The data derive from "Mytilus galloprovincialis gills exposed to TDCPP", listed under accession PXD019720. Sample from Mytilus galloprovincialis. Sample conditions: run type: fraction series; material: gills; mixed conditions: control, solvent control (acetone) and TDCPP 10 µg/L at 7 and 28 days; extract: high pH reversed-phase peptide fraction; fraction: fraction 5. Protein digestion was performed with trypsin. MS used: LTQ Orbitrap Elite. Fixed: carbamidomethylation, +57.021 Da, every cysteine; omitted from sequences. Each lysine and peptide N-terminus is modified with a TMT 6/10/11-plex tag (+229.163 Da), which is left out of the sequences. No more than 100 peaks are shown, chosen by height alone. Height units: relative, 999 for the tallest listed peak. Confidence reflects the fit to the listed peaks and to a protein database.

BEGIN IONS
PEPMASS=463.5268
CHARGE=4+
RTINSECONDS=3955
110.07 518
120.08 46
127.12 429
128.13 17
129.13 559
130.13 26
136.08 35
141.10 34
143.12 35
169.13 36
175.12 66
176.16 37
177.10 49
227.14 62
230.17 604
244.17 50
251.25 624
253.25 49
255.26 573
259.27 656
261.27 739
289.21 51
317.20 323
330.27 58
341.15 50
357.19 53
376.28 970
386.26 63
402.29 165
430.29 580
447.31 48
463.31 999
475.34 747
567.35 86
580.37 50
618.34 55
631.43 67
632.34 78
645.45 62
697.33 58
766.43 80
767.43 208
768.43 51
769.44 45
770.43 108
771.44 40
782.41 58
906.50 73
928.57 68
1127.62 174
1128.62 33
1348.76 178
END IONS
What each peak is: 376.28 [y1 +K], 475.34 [y2 +V], 645.45 [y4 +GI], 928.57 [y7 +PGE], 317.20 [b1 +S], 430.29 [b2 +I], 567.35 [b3 +H], 767.43 [b5 +AE], 632.34 [b10++], 906.50 [b6-NH3], 289.21 [a1], 402.29 [a2], 341.15 [PGEG internal], 357.19 [AER internal], 110.07 [immonium H], 230.17 [whole tag], 127.12 [tag reporter], 128.13 [tag reporter], 129.13 [tag reporter], 130.13 [tag reporter], 768.43 [b5 13C], 769.44 [b5 13C2]
Best candidate: SIHAERPGEGIVK
Confidence: very high
PTMs: only the fixed ones | Monoisotopic mass: 1850.0780 Da | Cleavages seen: 9 of 12 | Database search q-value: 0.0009 | Species: Mytilus galloprovincialis | Measured neutral mass: 1850.078 Da